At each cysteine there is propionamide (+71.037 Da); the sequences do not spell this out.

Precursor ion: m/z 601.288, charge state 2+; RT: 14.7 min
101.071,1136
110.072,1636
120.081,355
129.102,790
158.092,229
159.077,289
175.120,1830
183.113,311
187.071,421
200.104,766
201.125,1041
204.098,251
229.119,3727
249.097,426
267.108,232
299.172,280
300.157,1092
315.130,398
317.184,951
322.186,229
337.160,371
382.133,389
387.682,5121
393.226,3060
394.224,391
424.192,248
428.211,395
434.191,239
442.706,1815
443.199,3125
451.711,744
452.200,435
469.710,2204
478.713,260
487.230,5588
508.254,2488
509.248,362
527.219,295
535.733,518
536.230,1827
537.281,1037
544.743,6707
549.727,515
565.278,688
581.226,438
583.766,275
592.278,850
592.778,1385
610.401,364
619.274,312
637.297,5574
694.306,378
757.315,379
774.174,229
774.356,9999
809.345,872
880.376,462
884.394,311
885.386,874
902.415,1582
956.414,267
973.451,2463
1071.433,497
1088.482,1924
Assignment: IDAQHEDAFR
Conf.: almost certain
Theoretical neutral mass: 1200.5523 Da
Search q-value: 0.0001
Protein: UPF0237 protein SAMN02745219_00113 (SAMN02745219_00113, A0A1M6AEG9)
Precursor neutral mass: 1200.561 Da
Residues whose order the peaks leave open: none
Fragment matches:
mz,ion
101.071,immonium Q
110.072,immonium H
120.081,immonium F
158.092,y1-NH3
159.077,DA-CO internal
175.120,y1
187.071,DA internal
200.104,AQ internal
201.125,a2
229.119,b2
249.097,HE-H2O internal
267.108,HE internal
300.157,b3
315.130,DAQ internal
322.186,y2
387.682,y6^2
393.226,y3
428.211,b4
442.706,y7-H2O^2
443.199,y7-NH3^2
451.711,y7^2
478.713,y8-NH3^2
487.230,y8^2
508.254,y4
535.733,y9-H2O^2
536.230,y9-NH3^2
537.281,a5
544.743,y9^2
565.278,b5
592.278,prec-H2O^2
592.778,prec-NH3^2
637.297,y5
774.356,y6
809.345,b7
880.376,b8
885.386,y7-NH3
902.415,y7
973.451,y8
1088.482,y9

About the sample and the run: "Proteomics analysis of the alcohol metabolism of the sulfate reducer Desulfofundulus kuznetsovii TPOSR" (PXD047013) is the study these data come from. Sample organism: Desulfofundulus sp. TPOSR. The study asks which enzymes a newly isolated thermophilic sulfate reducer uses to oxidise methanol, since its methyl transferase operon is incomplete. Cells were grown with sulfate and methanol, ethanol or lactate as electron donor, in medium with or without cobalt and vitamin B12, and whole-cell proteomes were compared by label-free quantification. Experimental condition: strain: TPOSR (DSM 110707); genome: GCF_011393055.1; material: cells; treatment: lactate (20 mM) as electron donor; time: mid-exponential phase. Enzyme used for proteolysis: trypsin. Instrument: Orbitrap Exploris 480 (fragmentation by HCD).